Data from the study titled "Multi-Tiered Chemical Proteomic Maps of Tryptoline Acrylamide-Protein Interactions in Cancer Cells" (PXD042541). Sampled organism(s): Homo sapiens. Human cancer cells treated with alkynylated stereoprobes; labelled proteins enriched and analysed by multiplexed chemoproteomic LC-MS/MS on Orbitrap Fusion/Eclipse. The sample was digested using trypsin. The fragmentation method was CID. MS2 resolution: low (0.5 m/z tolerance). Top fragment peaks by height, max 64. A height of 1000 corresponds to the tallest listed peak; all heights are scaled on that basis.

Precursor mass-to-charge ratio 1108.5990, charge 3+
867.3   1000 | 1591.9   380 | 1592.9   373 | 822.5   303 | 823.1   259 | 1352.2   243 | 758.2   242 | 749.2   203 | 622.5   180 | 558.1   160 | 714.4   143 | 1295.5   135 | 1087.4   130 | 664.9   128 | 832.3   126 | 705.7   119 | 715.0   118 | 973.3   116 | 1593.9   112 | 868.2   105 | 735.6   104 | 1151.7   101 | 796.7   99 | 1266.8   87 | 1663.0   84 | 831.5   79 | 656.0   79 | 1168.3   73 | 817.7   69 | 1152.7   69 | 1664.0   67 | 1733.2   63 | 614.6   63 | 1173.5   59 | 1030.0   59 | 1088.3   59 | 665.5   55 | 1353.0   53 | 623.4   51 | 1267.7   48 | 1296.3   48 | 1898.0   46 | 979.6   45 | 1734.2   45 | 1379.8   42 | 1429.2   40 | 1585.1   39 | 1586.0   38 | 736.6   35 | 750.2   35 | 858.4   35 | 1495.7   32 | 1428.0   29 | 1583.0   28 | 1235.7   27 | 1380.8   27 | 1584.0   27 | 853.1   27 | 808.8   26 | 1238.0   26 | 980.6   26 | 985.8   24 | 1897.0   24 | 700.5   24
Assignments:
- b4++, 558.1
- b5++, 614.6
- y6+, 622.5
- y6+ isotope, 623.4
- b6++, 664.9
- b7-H2O++, 705.7
- b7++, 714.4
- y7+, 735.6
- y7+ isotope, 736.6
- b8-H2O++, 749.2
- b8++, 758.2
- y15++, 796.7
- y16++, 832.3
- b10++, 867.3
- b12++, 973.3
- y9+, 979.6
- y9+ isotope, 980.6
- b13++, 1030.0
- b14++, 1087.4
- y11+, 1151.7
- y11+ isotope, 1152.7
- b16++, 1173.5
- b17++, 1238.0
- y12+, 1266.8
- y12+ isotope, 1267.7
- b18++, 1295.5
- b19++, 1352.2
- y13+, 1379.8
- y13+ isotope, 1380.8
- b7+, 1428.0
- y15+, 1591.9
- y15+ isotope, 1592.9
- y16+, 1663.0
- y16+ isotope, 1664.0
- b10+, 1733.2
- b10+ isotope, 1734.2
- y18+, 1897.0
Assignment: (tmtpro)-K(tmtpro)YVDLTVSFAPDIDGDEDLPGPPVR - 99%
Mods: a TMTpro tag on the N-terminus and a TMTpro tag on K1; Formula: C138[13C]14H237N31[15N]4O47; Mass error: +5.1 ppm; Intensity explained: 73%; Bonds covered: 14 of 24; Source protein: Ubiquitin-like modifier-activating enzyme 6 (UBA6, A0AVT1); Residues: 1020-1044; Taxon: Homo sapiens; Observed mass: 3322.775 Da